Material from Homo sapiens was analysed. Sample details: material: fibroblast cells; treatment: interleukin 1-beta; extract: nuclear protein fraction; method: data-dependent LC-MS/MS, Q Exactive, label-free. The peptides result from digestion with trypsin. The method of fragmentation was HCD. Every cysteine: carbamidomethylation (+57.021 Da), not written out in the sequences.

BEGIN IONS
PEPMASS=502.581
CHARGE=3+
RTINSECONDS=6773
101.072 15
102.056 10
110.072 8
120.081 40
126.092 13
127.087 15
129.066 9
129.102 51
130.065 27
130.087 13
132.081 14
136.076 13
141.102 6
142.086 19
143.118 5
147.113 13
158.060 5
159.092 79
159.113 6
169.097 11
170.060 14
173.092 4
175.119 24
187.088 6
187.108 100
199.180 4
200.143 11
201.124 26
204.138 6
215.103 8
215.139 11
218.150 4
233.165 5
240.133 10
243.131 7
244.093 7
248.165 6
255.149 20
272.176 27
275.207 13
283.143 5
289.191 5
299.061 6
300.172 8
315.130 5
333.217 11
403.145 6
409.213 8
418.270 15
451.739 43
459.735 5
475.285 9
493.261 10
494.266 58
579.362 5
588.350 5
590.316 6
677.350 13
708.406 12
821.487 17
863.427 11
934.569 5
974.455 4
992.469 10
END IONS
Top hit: DVWLEWSDAEKK, almost certain, 99%
Modifications: none | Chemical formula: C69H100N16O22 | Calculated mass: 1504.7198 Da | Matched intensity: 36% | Species: Homo sapiens | Residues the ladder does not order: D1-V2, W3-L4, A9-E10
Assigned peaks: 147.113 is y1, 275.207 is y2, 475.285 is y4, 590.316 is y5, 677.350 is y6, 863.427 is y7, 992.469 is y8, 215.103 is b2, 129.102 is y1-H2O, 130.087 is y1-NH3, 974.455 is y8-H2O, 187.108 is a2, 403.145 is int. SDAE, 102.056 is immonium E, 159.092 is immonium W